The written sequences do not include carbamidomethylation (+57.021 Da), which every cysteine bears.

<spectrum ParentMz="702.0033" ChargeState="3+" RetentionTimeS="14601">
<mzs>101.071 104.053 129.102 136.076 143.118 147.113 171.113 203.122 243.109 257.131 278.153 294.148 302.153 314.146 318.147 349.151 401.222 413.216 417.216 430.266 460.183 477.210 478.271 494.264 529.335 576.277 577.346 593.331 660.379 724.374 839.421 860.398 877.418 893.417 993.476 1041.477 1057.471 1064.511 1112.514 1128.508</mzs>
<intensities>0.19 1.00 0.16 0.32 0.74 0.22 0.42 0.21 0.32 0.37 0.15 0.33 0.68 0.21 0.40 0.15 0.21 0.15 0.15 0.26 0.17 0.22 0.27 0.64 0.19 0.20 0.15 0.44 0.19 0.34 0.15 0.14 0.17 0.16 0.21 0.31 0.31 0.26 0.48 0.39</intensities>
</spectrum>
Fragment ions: 147.113 y1 +K; 294.148 y2 +M[Oxidation]; 494.264 y4 +SL; 593.331 y5 +V; 724.374 y6 +M; 1057.471 y9 +SDM; 1128.508 y10 +A; 171.113 b2 +GL; 302.153 b3 +M; 401.222 b4 +V; 877.418 b8; 129.102 y1-H2O; 430.266 y4-CH4SO; 529.335 y5-CH4SO; 660.379 y6-CH4SO; 477.210 y8-NH3(2+); 993.476 y9-CH4SO; 1064.511 y10-CH4SO; 893.417 y16-NH3(2+); 860.398 b8-NH3; 143.118 a2; 243.109 internal-NQ; 314.146 internal-ANQ; 318.147 internal-MVS; 349.151 internal-YAN; 413.216 internal-ANQV; 101.071 immonium Q; 104.053 immonium M; 136.076 immonium Y
Proposed sequence: GLMVYANQVASDMMVSLM[Oxidation]K (95%)
PTMs: oxidation on M18
Chemical formula: C89H150N22O28S4
Monoisotopic mass: 2102.9873 Da
Cleavages seen: 11 of 18
Protein: A-kinase anchor protein 4 (AKAP4, Q5JQC9)
Residues: 332-350
Taxon: Homo sapiens

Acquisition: Origin (species): Homo sapiens. enzyme=trypsin. These are HCD spectra.